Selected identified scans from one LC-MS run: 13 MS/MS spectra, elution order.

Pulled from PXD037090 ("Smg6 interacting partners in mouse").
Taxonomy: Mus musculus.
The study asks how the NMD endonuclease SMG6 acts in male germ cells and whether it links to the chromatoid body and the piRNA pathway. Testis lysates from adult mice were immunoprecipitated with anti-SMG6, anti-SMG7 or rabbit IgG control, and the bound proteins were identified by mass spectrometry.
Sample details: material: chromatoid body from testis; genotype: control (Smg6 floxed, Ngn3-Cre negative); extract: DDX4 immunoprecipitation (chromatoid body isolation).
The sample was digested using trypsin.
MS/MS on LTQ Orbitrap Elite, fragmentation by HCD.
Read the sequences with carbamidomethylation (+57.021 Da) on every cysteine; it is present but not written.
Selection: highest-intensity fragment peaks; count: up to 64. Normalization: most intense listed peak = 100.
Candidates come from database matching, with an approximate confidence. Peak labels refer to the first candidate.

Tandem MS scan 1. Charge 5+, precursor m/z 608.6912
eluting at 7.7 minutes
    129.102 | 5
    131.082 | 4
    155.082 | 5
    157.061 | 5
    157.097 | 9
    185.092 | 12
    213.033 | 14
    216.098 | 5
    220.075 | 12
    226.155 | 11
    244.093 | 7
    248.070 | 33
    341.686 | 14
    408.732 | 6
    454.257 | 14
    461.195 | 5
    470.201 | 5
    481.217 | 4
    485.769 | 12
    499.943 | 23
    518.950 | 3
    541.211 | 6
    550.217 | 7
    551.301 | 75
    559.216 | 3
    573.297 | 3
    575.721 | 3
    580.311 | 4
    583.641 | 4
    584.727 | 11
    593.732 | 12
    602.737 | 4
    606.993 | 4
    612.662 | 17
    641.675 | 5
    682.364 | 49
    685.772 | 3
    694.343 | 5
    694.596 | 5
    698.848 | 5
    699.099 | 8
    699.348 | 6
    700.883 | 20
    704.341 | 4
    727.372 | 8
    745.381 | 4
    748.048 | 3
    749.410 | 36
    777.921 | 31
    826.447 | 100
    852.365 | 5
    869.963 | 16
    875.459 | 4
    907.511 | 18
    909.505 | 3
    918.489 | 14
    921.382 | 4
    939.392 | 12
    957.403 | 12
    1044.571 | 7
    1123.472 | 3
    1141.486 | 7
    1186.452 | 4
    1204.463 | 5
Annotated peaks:
ion	m/z
internal PG	155.082
internal SP-CO	157.097
internal SP	185.092
internal SQ	216.098
a2	220.075
internal PK	226.155
b2	248.070
y6 2+	341.686
y8 2+	454.257
y13 3+	499.943
y14 3+	518.950
b12-H2O 2+	550.217
y15 3+	551.301
b12 2+	559.216
y16 3+	580.311
b13-H2O 2+	593.732
b13 2+	602.737
y17 3+	612.662
y18 3+	641.675
y6	682.364
b15-H2O 2+	685.772
y12 2+	700.883
y13 2+	749.410
y14 2+	777.921
y15 2+	826.447
y16 2+	869.963
y8	907.511
y17 2+	918.489
y9	1044.571
b13-H2O	1186.452
b13	1204.463
Likeliest peptide: SCSQAGHAGSSSSPSPGPPMKHPKPSVHSR [highly likely]
Molecular formula: C125H199N43O42S2
Calculated monoisotopic mass: 3038.4199 Da
Precursor mass error: -0.1 ppm
Cleavages seen: 11 of 29
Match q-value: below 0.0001

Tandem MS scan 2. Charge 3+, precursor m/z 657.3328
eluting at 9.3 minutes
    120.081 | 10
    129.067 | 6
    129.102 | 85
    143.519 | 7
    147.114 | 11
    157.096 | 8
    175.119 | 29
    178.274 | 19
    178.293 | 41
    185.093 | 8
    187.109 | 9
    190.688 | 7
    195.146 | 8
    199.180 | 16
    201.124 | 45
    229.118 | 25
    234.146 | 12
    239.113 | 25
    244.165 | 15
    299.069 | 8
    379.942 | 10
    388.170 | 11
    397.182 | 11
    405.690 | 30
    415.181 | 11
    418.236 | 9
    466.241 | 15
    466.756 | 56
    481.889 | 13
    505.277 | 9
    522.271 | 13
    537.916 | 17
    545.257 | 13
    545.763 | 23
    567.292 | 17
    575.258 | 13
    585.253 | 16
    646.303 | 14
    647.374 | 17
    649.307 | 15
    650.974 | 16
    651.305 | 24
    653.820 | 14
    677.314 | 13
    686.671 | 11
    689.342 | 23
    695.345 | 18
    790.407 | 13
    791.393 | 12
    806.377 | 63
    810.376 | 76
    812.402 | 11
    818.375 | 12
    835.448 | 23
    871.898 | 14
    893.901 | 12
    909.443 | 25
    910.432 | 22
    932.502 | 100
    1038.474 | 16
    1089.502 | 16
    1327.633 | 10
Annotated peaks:
ion	m/z
y1-H2O	129.102
y1	147.114
b2	239.113
y2	244.165
b7-NH3 2+	397.182
b7 2+	405.690
internal EPST	415.181
y8 2+	418.236
b4	466.241
y9 2+	466.756
y10-H2O 2+	522.271
b5	567.292
y6	647.374
b6	695.345
b7	810.376
y8	835.448
b8	909.443
y9	932.502
b9	1038.474
Likeliest peptide: THNLTQDVEPSTSTSKPK [almost certain]
Molecular formula: C82H136N24O32
Calculated monoisotopic mass: 1968.9752 Da
Precursor mass error: +0.7 ppm
Cleavages seen: 11 of 17
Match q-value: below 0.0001

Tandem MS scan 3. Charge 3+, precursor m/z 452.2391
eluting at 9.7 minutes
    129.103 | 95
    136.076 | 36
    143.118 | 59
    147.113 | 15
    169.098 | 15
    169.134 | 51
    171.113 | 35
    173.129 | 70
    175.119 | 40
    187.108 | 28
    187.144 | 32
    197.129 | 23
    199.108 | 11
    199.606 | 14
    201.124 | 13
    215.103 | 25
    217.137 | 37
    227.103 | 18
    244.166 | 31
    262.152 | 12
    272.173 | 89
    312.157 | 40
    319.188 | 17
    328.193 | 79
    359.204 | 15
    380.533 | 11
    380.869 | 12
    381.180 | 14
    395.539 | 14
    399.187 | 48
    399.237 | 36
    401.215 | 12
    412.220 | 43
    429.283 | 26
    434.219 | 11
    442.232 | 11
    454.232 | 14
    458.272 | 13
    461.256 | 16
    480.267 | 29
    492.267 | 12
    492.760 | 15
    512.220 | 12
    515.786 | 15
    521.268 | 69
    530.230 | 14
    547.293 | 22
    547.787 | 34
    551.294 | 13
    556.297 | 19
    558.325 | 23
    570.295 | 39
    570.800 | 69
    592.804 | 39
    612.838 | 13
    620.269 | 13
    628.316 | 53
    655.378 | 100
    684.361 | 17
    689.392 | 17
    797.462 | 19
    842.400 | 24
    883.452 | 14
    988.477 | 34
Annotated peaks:
ion	m/z
y1-H2O	129.103
a2	143.118
y1	147.113
b2	171.113
y2	244.166
internal PVD	312.157
y6-H2O 2+	319.188
y6 2+	328.193
y11 3+	395.539
internal PVDS	399.187
internal PEGK	412.220
y4	429.283
internal PVDSM	530.230
y5	558.325
y11 2+	592.804
y6	655.378
y9	988.477
Likeliest peptide: VAPVDSMPEGKPK [almost certain]
Molecular formula: C59H99N15O19S
Calculated monoisotopic mass: 1353.6962 Da
Precursor mass error: -0.6 ppm
Cleavages seen: 7 of 12
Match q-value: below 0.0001

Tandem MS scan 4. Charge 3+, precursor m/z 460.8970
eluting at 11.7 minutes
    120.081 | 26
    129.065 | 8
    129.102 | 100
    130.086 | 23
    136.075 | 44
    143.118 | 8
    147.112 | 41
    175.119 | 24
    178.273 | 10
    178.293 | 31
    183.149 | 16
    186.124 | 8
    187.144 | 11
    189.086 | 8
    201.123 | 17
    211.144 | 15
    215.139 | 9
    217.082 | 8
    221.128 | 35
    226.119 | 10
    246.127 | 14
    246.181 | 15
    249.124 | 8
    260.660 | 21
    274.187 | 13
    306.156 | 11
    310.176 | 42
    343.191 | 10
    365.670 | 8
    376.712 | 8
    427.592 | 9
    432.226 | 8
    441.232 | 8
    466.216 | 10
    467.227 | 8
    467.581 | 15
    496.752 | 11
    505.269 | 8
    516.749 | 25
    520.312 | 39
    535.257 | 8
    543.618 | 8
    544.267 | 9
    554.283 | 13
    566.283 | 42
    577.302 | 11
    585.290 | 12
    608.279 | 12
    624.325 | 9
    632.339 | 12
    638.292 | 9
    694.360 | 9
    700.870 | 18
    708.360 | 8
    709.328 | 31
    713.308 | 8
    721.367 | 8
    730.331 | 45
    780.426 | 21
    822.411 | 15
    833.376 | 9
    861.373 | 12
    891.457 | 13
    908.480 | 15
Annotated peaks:
ion	m/z
y1-H2O	129.102
y1-NH3	130.086
immonium Y	136.075
y1	147.112
a2	246.127
y4 2+	260.660
y2	310.176
b6 2+	365.670
y8-H2O 2+	467.227
y4	520.312
b4	544.267
y9 2+	554.283
b6-NH3	713.308
b6	730.331
a7	833.376
b7	861.373
Likeliest peptide: CIRNEGMPIYK [almost certain]
Molecular formula: C59H97N17O17S2
Calculated monoisotopic mass: 1379.6690 Da
Precursor mass error: +0.1 ppm
Cleavages seen: 6 of 10
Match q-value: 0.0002

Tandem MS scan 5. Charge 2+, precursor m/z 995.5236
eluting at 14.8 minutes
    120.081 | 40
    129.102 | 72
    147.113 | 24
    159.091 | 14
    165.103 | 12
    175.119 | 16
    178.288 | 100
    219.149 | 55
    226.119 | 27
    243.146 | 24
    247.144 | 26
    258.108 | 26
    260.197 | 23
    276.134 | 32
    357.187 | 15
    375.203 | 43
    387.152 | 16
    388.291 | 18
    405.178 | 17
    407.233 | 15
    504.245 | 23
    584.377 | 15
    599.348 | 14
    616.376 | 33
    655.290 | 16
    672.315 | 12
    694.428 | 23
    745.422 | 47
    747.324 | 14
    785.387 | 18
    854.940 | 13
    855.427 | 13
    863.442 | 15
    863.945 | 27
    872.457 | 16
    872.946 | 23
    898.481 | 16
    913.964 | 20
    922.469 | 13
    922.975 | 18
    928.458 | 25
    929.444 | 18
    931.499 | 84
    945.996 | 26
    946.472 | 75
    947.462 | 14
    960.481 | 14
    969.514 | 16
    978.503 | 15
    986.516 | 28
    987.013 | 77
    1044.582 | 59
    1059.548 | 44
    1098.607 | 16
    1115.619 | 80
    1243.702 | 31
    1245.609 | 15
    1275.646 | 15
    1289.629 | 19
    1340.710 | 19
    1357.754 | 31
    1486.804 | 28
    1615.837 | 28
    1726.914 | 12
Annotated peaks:
ion	m/z
immonium F	120.081
y1-H2O	129.102
y1	147.113
immonium W	159.091
a2	219.149
internal NK	243.146
b2	247.144
internal QE	258.108
y2	260.197
internal FQ	276.134
b3-H2O	357.187
b3	375.203
internal QEE	387.152
y3	388.291
internal FQE	405.178
b4	504.245
y5-NH3	599.348
y5	616.376
y6	745.422
b6	747.324
y14-H2O 2+	863.442
y14-NH3 2+	863.945
y14 2+	872.457
b15-NH3 2+	913.964
b15 2+	922.469
b15 2+ 13C	922.975
b8-H2O	928.458
b8-NH3	929.444
y7	931.499
y15 2+	945.996
b8	946.472
prec-H2O 2+	986.516
prec-NH3 2+	987.013
y8	1044.582
b9	1059.548
y9-NH3	1098.607
y9	1115.619
y10	1243.702
b10	1245.609
y11	1357.754
y12	1486.804
y13	1615.837
Likeliest peptide: VFQEENKALWENNKLK [almost certain]
Molecular formula: C90H140N24O27
Calculated monoisotopic mass: 1989.0320 Da
Precursor mass error: +0.3 ppm
Cleavages seen: 14 of 15
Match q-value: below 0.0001

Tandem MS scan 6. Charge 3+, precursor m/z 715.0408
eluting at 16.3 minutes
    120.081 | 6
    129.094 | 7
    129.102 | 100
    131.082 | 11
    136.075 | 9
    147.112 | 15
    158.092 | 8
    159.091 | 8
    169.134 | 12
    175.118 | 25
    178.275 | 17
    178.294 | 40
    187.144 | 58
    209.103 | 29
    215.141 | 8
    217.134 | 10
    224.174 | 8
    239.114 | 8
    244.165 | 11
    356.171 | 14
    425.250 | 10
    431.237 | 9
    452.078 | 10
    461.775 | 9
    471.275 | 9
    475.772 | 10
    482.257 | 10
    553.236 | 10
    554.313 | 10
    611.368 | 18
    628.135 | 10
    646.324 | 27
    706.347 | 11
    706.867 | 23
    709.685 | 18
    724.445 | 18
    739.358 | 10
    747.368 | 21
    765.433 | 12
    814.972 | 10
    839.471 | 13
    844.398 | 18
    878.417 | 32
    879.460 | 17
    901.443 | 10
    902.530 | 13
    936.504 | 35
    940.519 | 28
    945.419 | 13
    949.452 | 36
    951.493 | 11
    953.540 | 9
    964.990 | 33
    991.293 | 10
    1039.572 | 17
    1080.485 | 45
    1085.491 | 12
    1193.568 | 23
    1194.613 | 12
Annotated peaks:
ion	m/z
y1-NH3	158.092
y1	175.118
a2	187.144
b2	215.141
y4	431.237
b8 2+	475.772
y6	646.324
y7	747.368
y15 2+	844.398
y8	878.417
y9	949.452
y17 2+	964.990
y10	1080.485
y11	1193.568
Likeliest peptide: TLKLTQQHLMAMTSQAQGR [almost certain]
Molecular formula: C89H155N29O28S2
Calculated monoisotopic mass: 2142.1038 Da
Precursor mass error: -1.5 ppm
Cleavages seen: 10 of 18
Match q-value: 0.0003
Likely also present: KPTDGASSSNCVTDISHLVR [z=3] - y6 724.445, y7 839.471, y8 940.519, b10 945.419

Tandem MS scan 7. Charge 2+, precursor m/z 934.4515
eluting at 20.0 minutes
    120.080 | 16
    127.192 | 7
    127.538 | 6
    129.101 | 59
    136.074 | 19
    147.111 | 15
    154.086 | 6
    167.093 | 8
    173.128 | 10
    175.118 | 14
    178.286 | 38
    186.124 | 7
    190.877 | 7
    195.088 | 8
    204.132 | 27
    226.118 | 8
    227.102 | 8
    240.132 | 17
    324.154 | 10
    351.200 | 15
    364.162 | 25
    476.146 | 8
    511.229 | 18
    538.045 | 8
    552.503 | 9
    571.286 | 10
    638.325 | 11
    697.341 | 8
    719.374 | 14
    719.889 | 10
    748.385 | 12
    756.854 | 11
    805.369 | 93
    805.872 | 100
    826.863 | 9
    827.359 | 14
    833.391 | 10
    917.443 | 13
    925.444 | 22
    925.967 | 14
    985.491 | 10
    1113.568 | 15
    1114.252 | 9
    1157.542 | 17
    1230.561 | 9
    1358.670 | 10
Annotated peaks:
ion	m/z
immonium F	120.080
y1-H2O	129.101
y1	147.111
a2	167.093
y2-H2O	186.124
b2	195.088
y2	204.132
y3	364.162
y4	511.229
b6	638.325
prec-H2O 2+	925.444
y10	1230.561
y11	1358.670
Likeliest peptide: HGDSLKKEFESVFCGK [almost certain]
Molecular formula: C82H126N22O26S
Calculated monoisotopic mass: 1866.8934 Da
Precursor mass error: -2.7 ppm
Cleavages seen: 7 of 15
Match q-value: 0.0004

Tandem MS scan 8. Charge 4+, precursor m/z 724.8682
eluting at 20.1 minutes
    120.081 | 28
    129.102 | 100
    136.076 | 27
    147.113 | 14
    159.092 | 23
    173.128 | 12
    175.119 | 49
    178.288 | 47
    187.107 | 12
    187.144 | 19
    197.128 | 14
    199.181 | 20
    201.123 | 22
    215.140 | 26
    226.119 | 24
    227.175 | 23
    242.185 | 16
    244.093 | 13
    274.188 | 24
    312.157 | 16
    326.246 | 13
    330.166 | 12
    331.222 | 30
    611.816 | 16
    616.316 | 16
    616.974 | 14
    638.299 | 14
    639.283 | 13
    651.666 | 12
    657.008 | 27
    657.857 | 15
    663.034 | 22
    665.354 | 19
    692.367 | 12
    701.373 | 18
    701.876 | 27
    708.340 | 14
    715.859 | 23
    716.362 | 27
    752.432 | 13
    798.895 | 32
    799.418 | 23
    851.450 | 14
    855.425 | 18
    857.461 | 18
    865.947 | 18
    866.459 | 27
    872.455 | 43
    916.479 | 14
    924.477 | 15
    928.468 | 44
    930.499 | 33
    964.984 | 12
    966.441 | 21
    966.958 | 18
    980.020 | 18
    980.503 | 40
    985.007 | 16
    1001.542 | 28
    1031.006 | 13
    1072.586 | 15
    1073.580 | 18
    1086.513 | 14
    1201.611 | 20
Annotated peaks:
ion	m/z
y1	175.119
b2	242.185
internal GGE	244.093
internal SLE-H2O	312.157
internal SLE	330.166
y19 3+	657.008
y12 2+	657.857
y13-H2O 2+	692.367
y13 2+	701.373
y13 2+ 13C	701.876
b7	799.418
y17 2+	872.455
b8	928.468
y8	930.499
y19 2+	985.007
y9	1001.542
y10	1072.586
y10 13C	1073.580
y11	1201.611
Likeliest peptide: IKALEEDEPQGGEVSLEAAGDNLVEKR [highly likely]
Molecular formula: C122H202N34O47
Calculated monoisotopic mass: 2895.4462 Da
Precursor mass error: -0.9 ppm
Cleavages seen: 11 of 26
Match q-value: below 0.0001

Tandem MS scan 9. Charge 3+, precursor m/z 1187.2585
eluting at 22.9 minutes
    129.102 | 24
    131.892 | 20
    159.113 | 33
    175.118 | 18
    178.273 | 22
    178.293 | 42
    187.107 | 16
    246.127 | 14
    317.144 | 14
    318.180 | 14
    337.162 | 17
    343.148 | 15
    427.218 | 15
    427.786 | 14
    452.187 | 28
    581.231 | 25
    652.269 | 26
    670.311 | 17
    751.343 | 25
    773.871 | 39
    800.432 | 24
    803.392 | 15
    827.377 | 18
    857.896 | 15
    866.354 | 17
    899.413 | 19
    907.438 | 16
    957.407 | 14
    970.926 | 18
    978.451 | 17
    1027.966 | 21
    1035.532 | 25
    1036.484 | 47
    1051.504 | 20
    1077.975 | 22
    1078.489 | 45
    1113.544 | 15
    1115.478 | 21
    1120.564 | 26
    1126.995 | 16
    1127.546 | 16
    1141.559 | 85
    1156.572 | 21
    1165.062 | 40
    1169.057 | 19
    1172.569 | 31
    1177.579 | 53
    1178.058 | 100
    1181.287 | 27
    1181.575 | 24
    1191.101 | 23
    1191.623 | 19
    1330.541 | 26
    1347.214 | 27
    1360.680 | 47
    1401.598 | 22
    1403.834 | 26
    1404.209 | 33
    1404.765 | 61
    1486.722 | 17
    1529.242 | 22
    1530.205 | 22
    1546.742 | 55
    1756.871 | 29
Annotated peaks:
ion	m/z
a2	159.113
y1	175.118
b2	187.107
internal TSQ	317.144
internal SPLE	427.218
y6	670.311
y13 2+	773.871
y8	899.413
y18 2+	1035.532
y9	1036.484
y20 2+	1141.559
prec-NH3 3+	1181.575
y21 2+	1191.101
y24 2+	1360.680
y25 2+	1404.209
y27 2+	1529.242
y13	1546.742
y15	1756.871
Likeliest peptide: SVTSQSYSPLEVPDGKQPLPWNLHQTTSSYGR [highly likely]
Molecular formula: C157H239N43O52
Calculated monoisotopic mass: 3558.7379 Da
Precursor mass error: +4.4 ppm
Cleavages seen: 13 of 31
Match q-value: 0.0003

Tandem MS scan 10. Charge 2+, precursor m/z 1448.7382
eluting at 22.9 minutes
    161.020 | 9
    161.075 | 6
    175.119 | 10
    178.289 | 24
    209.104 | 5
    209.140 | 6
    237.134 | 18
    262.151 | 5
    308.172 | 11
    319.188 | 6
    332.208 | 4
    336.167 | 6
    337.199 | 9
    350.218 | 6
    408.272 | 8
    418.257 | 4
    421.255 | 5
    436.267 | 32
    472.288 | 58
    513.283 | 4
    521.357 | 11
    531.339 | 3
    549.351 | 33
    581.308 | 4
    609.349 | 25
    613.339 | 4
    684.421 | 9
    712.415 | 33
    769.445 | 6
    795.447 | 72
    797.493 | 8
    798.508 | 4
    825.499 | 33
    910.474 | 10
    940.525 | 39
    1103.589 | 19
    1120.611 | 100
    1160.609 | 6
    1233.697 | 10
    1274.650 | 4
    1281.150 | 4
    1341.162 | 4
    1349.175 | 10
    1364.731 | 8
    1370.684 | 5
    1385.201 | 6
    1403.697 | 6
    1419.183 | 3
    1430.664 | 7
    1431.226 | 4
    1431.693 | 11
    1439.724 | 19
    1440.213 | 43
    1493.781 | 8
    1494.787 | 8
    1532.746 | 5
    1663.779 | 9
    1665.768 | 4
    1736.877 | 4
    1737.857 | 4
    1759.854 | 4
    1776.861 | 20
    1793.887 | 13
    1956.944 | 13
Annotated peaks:
ion	m/z
y1	175.119
internal AH	209.104
internal HV-CO	209.140
internal HV	237.134
y2	262.151
internal AHV	308.172
b3-H2O	319.188
b3	337.199
internal HVL	350.218
a4	408.272
b4-H2O	418.257
internal AHVL	421.255
b4	436.267
y4	472.288
internal HVLY	513.283
a5	521.357
b5-H2O	531.339
b5	549.351
y5	609.349
a6	684.421
b6	712.415
y7	795.447
b7	825.499
y8	910.474
b8	940.525
b9	1103.589
y10	1120.611
b10	1160.609
y11	1233.697
b11	1274.650
y23 2+	1349.175
y12	1364.731
b12	1403.697
prec-H2O 2+	1439.724
prec-NH3 2+	1440.213
y13	1493.781
y13 13C	1494.787
b13	1532.746
b14	1663.779
y15	1736.877
b15	1776.861
y16	1793.887
y17	1956.944
Likeliest peptide: KAHVLYIDYGNEEMIPIDSVHPLSR [almost certain]
Molecular formula: C130H202N34O39S
Calculated monoisotopic mass: 2895.4589 Da
Precursor mass error: +1.0 ppm
Cleavages seen: 20 of 24
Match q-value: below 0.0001

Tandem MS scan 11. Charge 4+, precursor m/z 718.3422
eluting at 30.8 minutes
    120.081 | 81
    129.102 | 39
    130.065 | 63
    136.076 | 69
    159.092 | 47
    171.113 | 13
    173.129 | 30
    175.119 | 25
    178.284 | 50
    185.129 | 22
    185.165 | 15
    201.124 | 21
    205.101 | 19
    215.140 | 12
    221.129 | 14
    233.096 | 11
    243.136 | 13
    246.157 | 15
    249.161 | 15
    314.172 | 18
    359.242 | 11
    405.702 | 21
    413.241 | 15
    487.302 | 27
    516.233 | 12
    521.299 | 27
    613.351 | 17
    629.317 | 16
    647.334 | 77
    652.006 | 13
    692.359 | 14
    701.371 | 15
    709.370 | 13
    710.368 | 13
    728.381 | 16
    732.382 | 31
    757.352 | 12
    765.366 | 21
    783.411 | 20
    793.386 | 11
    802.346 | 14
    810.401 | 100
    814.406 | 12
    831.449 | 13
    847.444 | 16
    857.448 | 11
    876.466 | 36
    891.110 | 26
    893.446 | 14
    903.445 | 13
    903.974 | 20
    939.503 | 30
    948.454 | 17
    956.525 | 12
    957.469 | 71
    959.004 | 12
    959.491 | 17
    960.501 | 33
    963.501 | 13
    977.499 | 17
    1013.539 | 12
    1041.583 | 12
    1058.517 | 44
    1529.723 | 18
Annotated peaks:
ion	m/z
immonium F	120.081
immonium Y	136.076
immonium W	159.092
b2	171.113
internal VT-CO	173.129
y1	175.119
internal LA	185.129
internal VT	201.124
internal EL-CO	215.140
internal EL	243.136
y2	246.157
y3	359.242
y6 2+	405.702
y4	487.302
b5	516.233
b6	629.317
y5	647.334
b7	728.381
b14 2+	765.366
y6	810.401
b17-H2O 2+	948.454
y7	957.469
y8	1058.517
b14	1529.723
Likeliest peptide: IGSEELVYVTHADDPWTFYCQLAR [almost certain]
Molecular formula: C130H188N32O40S
Calculated monoisotopic mass: 2869.3381 Da
Precursor mass error: +0.5 ppm
Cleavages seen: 13 of 23
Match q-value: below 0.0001

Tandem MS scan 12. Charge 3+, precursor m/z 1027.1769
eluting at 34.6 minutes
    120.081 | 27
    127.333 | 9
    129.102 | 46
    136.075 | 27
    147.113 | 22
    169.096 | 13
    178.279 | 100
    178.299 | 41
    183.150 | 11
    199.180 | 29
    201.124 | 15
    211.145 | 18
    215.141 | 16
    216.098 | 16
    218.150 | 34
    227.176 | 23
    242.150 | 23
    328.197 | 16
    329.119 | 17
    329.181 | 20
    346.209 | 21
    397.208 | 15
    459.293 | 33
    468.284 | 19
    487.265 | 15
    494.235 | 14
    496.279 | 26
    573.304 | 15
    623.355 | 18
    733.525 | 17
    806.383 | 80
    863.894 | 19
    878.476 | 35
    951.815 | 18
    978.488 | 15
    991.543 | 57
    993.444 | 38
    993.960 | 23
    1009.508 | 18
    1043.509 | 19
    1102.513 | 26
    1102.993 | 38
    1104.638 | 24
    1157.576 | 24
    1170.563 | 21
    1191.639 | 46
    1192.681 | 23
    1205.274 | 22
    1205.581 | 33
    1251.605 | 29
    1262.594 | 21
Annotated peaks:
ion	m/z
y1-H2O	129.102
immonium Y	136.075
y1	147.113
a2	199.180
y2-NH3	201.124
y2	218.150
b2	227.176
y3-H2O	328.197
y3-NH3	329.181
y3	346.209
y4	459.293
b4	487.265
y8 2+	496.279
y7	878.476
y8	991.543
y9	1104.638
Likeliest peptide: LLMENESLEQQNAEMQSLLQQYLQAK [highly likely]
Molecular formula: C131H215N35O46S2
Calculated monoisotopic mass: 3078.5002 Da
Precursor mass error: +2.8 ppm
Cleavages seen: 9 of 25
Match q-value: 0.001

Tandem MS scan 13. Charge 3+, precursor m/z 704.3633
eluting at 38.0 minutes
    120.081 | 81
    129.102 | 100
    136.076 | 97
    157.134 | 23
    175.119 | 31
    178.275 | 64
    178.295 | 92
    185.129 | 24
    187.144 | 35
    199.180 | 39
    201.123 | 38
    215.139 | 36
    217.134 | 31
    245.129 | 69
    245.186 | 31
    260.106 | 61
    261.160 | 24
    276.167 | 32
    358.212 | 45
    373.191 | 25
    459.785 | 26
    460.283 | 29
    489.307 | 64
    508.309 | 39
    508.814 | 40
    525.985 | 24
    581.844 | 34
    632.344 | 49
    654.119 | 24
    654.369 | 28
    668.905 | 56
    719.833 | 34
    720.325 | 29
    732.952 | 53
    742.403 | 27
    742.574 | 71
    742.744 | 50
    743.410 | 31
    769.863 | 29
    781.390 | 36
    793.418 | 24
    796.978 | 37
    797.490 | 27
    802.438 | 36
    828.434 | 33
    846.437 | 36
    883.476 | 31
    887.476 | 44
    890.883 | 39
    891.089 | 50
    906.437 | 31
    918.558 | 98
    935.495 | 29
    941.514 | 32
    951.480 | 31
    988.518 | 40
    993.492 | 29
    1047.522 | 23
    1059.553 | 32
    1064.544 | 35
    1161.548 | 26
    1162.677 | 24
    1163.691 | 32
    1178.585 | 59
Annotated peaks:
ion	m/z
immonium Y	136.076
y1	175.119
y2	276.167
y6	781.390
y8	951.480
b10	1059.553
Likeliest peptide: SGLTVEDLIMTGINYLDTR [highly likely]
Molecular formula: C91H151N23O32S
Calculated monoisotopic mass: 2110.0616 Da
Precursor mass error: +3.1 ppm
Cleavages seen: 5 of 18
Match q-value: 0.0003